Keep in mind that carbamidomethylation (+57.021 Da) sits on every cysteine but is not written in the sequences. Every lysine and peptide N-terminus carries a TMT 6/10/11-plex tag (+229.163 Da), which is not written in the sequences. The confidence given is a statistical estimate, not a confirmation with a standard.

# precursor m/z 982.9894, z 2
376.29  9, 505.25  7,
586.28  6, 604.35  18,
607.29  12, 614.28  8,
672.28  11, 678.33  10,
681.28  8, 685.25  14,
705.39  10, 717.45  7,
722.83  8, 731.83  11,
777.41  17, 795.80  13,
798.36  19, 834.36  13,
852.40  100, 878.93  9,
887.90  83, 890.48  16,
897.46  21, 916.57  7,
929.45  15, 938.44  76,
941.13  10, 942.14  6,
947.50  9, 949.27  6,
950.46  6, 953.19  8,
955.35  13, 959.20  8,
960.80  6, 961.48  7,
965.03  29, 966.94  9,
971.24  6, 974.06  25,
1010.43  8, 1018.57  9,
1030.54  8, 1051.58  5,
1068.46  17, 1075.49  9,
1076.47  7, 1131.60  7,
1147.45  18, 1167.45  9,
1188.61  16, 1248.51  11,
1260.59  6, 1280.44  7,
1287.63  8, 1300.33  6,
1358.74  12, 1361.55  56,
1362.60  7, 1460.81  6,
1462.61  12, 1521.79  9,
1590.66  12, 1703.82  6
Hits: {"MQDLDEDATLTQLATA": "85%", "another sequence or form": "15%"}
Monoisotopic mass: 1963.9611 Da | Precursor mass error: +1.6 ppm | Matched intensity: 18% | Cleavages seen: 5 of 15 | Protein match: Coatomer subunit epsilon (COPE, O14579) | Species: Homo sapiens | Observed mass: 1963.964 Da
Fragment annotation:
376.29  9 "unknown", 505.25  7 "unknown",
586.28  6 "unknown", 604.35  18 "y6+ or b3+",
607.29  12 "unknown", 614.28  8 "unknown",
672.28  11 "unknown", 678.33  10 "unknown",
681.28  8 "unknown", 685.25  14 "unknown",
705.39  10 "unknown", 717.45  7 "unknown",
722.83  8 "unknown", 731.83  11 "unknown",
777.41  17 "unknown", 795.80  13 "unknown",
798.36  19 "unknown", 834.36  13 "unknown",
852.40  100 "unknown", 878.93  9 "unknown",
887.90  83 "unknown", 890.48  16 "unknown",
897.46  21 "unknown", 916.57  7 "unknown",
929.45  15 "unknown", 938.44  76 "unknown",
941.13  10 "unknown", 942.14  6 "unknown",
947.50  9 "unknown", 949.27  6 "unknown",
950.46  6 "unknown", 953.19  8 "unknown",
955.35  13 "unknown", 959.20  8 "unknown",
960.80  6 "unknown", 961.48  7 "b6+",
965.03  29 "unknown", 966.94  9 "unknown",
971.24  6 "unknown", 974.06  25 "p-H2O++",
1010.43  8 "unknown", 1018.57  9 "unknown",
1030.54  8 "unknown", 1051.58  5 "unknown",
1068.46  17 "unknown", 1075.49  9 "unknown",
1076.47  7 "unknown", 1131.60  7 "unknown",
1147.45  18 "b8+", 1167.45  9 "unknown",
1188.61  16 "unknown", 1248.51  11 "y12+ or b9+",
1260.59  6 "unknown", 1280.44  7 "unknown",
1287.63  8 "unknown", 1300.33  6 "unknown",
1358.74  12 "unknown", 1361.55  56 "y13+ or b10+",
1362.60  7 "unknown", 1460.81  6 "unknown",
1462.61  12 "b11+", 1521.79  9 "unknown",
1590.66  12 "b12+", 1703.82  6 "b13+"

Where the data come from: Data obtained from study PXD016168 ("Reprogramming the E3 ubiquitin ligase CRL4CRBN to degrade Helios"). In terms of species, the sample is from Homo sapiens. Sample conditions: run type: fraction series; strain: Jurkat; material: cells; health: T-cell acute lymphoblastic leukemia cell line; time: 4 hours; tmt channels: vehicle (DMSO) x3, ALV1 1 µM, ALV2 1 µM; fraction: 4. Proteins were subjected to digestion with trypsin. Note that the data were acquired on Orbitrap Fusion Lumos with CID fragmentation. Fragment masses are of low resolution, good to about 0.5 m/z.